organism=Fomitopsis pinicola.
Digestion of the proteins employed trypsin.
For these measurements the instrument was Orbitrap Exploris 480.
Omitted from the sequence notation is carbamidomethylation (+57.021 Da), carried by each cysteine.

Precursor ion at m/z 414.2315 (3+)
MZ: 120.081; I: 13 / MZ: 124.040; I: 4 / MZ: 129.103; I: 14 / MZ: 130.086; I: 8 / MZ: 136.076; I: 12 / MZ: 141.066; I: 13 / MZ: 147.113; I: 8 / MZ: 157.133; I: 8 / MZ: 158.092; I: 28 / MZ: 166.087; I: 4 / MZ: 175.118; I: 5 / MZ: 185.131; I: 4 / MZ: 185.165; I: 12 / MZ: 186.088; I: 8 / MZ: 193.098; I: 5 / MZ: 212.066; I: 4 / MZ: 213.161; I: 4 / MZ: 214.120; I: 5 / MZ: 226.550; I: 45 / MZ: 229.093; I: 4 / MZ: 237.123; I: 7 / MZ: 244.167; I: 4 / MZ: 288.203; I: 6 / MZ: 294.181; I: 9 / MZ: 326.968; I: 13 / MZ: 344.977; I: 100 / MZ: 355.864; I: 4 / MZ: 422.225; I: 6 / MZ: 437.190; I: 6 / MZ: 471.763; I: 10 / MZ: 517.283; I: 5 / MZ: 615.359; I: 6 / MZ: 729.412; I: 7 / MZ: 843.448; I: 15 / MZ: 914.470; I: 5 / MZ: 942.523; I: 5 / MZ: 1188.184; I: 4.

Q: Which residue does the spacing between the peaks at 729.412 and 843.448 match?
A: The gap comes to 114.036. The residue that fits is asparagine (N), residue mass 114.043.

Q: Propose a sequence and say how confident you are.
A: NAIVNNAHLFK
Confidence in the match: 99%
Not ruled out: -

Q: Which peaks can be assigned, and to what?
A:
- imm. F, 120.08
- y1-H2O, 129.10
- y1-NH3, 130.09
- y1, 147.11
- a2, 158.09
- b2, 186.09
- y2, 294.18
- y7^2, 422.23
- int. NNAH, 437.19
- y8^2, 471.76
- y5, 615.36
- y6, 729.41
- y7, 843.45
- y8, 942.52

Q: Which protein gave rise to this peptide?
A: type I protein arginine methyltransferase (DAEQUDRAFT_723257, A0A165SJK9, Daedalea quercina), residues 49 to 59; number of other genes with the same peptide: 1.

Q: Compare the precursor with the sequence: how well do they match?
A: The expected m/z is 414.2314, making the error +0.2 ppm.

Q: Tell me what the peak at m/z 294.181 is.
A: m/z 294.181 is labelled y2, which refers to the last 2 residues (FK), charge 1+.